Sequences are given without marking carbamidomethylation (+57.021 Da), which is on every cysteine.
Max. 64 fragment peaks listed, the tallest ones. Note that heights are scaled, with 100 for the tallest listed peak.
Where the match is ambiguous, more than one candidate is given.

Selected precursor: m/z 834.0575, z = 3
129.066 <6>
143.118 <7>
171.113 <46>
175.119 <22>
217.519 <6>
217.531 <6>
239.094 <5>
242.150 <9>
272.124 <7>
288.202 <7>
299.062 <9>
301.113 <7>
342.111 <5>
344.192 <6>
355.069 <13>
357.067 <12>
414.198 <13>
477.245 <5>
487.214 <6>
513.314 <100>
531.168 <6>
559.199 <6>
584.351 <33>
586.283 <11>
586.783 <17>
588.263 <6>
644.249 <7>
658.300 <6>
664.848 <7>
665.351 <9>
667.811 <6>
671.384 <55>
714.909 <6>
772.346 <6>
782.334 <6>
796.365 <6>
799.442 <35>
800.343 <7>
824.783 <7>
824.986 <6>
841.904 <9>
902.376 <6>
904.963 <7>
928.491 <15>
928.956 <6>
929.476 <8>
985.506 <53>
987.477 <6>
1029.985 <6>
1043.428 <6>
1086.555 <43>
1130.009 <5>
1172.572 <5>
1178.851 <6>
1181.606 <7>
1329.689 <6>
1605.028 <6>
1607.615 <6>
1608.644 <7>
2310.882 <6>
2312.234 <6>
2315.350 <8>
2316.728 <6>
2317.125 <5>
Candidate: LGAGDDDGVQDEK[GG]TGEQSAPQIR (almost certain, 99%)
Molecular formula: C100H162N32O43
Monoisotopic mass: 2499.1474 Da
Matched intensity: 70%
Backbone bonds with an ion: 17 of 22
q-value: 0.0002
Source protein: chitin synthase (A0A0F7SQE5)
Residues: 621-643
Organism: Phaffia rhodozyma
Measured neutral mass: 2499.151 Da
Residues whose order the peaks leave open: G4-D5, G8-V9, Q10-D11, P20-Q21
Marked peaks:
m/z 175.119: y1 +R
m/z 288.202: y2 +I
m/z 513.314: y4 +PQ
m/z 584.351: y5 +A
m/z 671.384: y6 +S
m/z 799.442: y7 +Q
m/z 928.491: y8 +E
m/z 985.506: y9 +G
m/z 1086.555: y10 +T
m/z 664.848: y11(2+) +K[GG]
m/z 928.956: y16(2+)
m/z 1130.009: y20(2+)
m/z 796.365: y22(3+) +GA
m/z 171.113: b2 +LG
m/z 242.150: b3 +A
m/z 414.198: b5 +GD
m/z 644.249: b7 +DD
m/z 800.343: b9 +GV
m/z 1043.428: b11 +QD
m/z 841.904: y14-18(2+)
m/z 782.334: b9-18
m/z 143.118: a2
m/z 772.346: a9
m/z 129.066: internal GA
m/z 272.124: internal DGV
m/z 301.113: internal GAGD
m/z 344.192: internal K[GG]T
m/z 487.214: internal DEK[GG]
m/z 588.263: internal DEK[GG]T
m/z 665.351: y11(2+) iso1

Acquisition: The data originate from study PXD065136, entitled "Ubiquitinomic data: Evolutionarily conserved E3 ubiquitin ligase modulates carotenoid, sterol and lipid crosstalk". The sample derives from Phaffia rhodozyma. Sample conditions: strain: CBS 6938; genotype: wild type; material: cells; time: 12 h culture; extract: K-ε-GG ubiquitin remnant peptide enrichment. The peptides come from proteins digested with trypsin. Spectra from Q Exactive HF-X, fragmentation method HCD.